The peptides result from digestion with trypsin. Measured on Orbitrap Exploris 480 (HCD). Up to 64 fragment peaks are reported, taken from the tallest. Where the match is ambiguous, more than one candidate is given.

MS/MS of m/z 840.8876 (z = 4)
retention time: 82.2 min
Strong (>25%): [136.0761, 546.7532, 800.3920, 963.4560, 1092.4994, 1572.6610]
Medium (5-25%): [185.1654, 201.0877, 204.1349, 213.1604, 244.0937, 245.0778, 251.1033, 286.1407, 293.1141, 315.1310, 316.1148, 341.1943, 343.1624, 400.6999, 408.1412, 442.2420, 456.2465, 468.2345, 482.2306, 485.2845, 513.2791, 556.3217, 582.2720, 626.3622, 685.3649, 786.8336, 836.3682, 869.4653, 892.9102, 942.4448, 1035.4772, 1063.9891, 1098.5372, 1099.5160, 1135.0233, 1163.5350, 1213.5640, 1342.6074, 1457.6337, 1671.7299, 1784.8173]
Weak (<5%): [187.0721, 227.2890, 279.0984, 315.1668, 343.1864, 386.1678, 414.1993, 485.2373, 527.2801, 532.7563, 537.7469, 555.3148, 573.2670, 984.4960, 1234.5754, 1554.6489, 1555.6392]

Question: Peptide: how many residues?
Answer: It has 32 residues.

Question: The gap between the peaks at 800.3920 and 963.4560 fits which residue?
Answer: The residue matching the gap of 163.0640 is tyrosine (Y), residue mass 163.0633.

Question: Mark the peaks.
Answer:
  204.1349 y2
  341.1943 y3
  442.2420 y4
  513.2791 y5
  626.3622 y6
  869.4653 y8
  984.4960 y9
  1098.5372 y10
  1213.5640 y11
  1342.6074 y12
  1457.6337 y13
  1572.6610 y14
  786.8336 y14++
  1671.7299 y15
  836.3682 y15++
  1784.8173 y16
  892.9102 y16++
  942.4448 y17++
  1035.4772 y19++
  1063.9891 y20++
  1099.5160 y21++
  1135.0233 y22++
  485.2845 b5
  556.3217 b6
  685.3649 b7
  343.1864 b7++
  800.3920 b8
  400.6999 b8++
  963.4560 b9
  482.2306 b9++
  1092.4994 b10
  546.7532 b10++
  1163.5350 b11
  582.2720 b11++
  1234.5754 b12
  1554.6489 y14-H2O
  1555.6392 y14-NH3
  537.7469 b10-H2O++
  573.2670 b11-H2O++
  185.1654 internal VL-CO
  187.0721 internal GE
  201.0877 internal AE
  213.1604 internal VL
  244.0937 internal GGE
  245.0778 internal ED
  251.1033 internal DY-CO
  279.0984 internal DY
  286.1407 internal GEV
  293.1141 internal YE
  315.1310 internal AGGE
  316.1148 internal AED
  343.1624 internal GGEV
  408.1412 internal EDY
  136.0761 imm(Y)

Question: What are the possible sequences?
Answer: RAASVAEDYEAAGGEVLVDDEDNDGWLATHGK (prob. 0.99)